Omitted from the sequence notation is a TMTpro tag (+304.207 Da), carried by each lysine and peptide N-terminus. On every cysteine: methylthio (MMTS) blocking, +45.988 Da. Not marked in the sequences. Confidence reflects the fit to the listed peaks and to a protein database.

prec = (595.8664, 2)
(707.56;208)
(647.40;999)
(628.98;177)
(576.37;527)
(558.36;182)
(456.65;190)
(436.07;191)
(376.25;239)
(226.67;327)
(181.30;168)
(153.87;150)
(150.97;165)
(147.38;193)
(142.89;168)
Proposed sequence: ALSAIADLL
Confidence: weak
Precursor neutral mass: 1189.718 Da
Fragment assignments: 376.25 is b1, 558.36 is b3-H2O, 576.37 is b3, 647.40 is b4

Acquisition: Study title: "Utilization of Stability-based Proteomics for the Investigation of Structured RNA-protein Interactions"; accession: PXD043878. Taxonomy: Homo sapiens. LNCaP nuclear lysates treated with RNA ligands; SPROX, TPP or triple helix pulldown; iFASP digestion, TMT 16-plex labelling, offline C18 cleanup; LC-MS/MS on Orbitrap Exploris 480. Recorded for this sample: strain: LNCaP; material: nuclear lysate. Proteins were digested with trypsin. Instrument: Orbitrap Exploris 480 (fragmentation by HCD).